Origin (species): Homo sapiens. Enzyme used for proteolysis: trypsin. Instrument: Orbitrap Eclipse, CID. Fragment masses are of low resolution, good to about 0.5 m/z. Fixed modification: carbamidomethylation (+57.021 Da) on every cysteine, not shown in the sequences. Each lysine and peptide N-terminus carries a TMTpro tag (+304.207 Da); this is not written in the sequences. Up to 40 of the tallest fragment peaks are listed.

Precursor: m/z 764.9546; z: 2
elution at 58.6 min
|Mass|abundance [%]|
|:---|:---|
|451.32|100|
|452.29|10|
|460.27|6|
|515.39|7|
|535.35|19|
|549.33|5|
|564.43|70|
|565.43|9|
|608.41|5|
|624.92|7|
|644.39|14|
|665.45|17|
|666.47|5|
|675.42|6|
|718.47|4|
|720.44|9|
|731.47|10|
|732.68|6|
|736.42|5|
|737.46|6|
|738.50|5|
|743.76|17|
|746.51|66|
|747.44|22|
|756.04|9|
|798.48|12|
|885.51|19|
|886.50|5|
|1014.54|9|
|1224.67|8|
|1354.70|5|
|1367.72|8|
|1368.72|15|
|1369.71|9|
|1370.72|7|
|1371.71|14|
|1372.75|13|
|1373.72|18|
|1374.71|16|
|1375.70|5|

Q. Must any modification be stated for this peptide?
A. No, none to report.

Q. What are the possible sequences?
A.
* PIESPGGSVLLR (99%)

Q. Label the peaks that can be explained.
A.
mz,ion
798.48,y8
1014.54,y10 +ES
564.43,y11^2 +I
515.39,b2 +PI
731.47,b4 +ES
1354.70,b11
1224.67,b10-NH3
644.39,b3 or y6
885.51,y9 or b6
756.04,p-H2O^2

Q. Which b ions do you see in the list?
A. b2, b4 and b11.

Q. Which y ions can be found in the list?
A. y8, y10 and y11.

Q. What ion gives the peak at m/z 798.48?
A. Ion y8 is the peak at m/z 798.48: the last 8 residues (PGGSVLLR), charge 1+.

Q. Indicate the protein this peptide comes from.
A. E3 ubiquitin-protein ligase HUWE1 (HUWE1, Q7Z6Z7), residues 861 to 872.